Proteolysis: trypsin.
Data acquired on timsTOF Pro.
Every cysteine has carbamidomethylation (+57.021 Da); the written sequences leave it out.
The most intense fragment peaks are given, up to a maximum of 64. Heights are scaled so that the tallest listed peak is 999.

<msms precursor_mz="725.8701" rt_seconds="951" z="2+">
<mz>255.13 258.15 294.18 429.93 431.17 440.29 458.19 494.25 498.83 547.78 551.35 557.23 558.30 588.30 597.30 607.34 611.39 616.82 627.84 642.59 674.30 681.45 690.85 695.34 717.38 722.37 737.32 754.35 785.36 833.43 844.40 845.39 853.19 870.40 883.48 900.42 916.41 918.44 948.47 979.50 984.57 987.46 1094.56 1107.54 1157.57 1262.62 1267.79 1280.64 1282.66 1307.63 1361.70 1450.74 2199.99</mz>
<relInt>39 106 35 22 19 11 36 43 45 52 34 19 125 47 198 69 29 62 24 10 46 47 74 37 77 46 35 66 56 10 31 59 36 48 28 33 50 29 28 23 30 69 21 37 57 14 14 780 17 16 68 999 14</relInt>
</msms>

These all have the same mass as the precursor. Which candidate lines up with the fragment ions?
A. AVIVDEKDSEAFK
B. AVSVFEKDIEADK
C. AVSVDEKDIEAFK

C, AVSVDEKDIEAFK.

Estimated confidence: 0.99
Assigned peaks:
258.15 b3
294.18 y2
494.25 y4
547.78 y9++
588.30 y10-H2O++
597.30 y10++
607.34 y5
722.37 y6
833.43 y7-NH3
844.40 b8
979.50 y8
1157.57 b11
1262.62 y11-H2O
1280.64 y11
1361.70 y12-H2O
1450.74 prec